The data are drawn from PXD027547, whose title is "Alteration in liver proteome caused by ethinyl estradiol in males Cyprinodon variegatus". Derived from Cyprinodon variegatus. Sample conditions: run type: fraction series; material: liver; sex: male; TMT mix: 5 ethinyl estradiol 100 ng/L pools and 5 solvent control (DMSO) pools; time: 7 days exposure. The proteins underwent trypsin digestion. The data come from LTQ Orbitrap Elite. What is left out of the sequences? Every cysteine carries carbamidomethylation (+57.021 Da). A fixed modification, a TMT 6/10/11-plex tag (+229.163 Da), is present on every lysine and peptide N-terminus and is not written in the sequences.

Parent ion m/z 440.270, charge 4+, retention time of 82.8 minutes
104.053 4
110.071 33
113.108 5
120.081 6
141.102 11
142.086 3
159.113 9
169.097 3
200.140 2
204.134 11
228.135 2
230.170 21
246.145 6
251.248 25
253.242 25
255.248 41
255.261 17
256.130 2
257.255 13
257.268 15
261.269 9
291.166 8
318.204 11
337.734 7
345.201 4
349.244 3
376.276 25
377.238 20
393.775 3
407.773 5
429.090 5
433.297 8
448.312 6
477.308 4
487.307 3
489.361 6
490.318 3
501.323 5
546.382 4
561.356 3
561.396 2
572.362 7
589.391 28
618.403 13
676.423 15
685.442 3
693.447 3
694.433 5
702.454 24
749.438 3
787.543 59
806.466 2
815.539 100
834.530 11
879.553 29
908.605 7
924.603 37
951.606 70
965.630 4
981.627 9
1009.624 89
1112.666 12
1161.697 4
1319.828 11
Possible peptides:
1) DKLHGMLEK (very strong)
Mods: only the fixed ones; Chemical formula: C70[13C]12H139N16[15N]3O20S; Theoretical neutral mass: 1757.0478 Da; Protein match: Heat shock protein 4b (A0A3Q2DAN5); Organism: Cyprinodon variegatus
Peak identities:
376.276  y1
618.403  y3
749.438  y4
806.466  y5
345.201  b1
702.454  b2
815.539  b3
318.204  b4^3+
1009.624  b5
487.307  y2-18
787.543  a3
981.627  a5
104.053  immonium M
110.071  immonium H
230.170  whole tag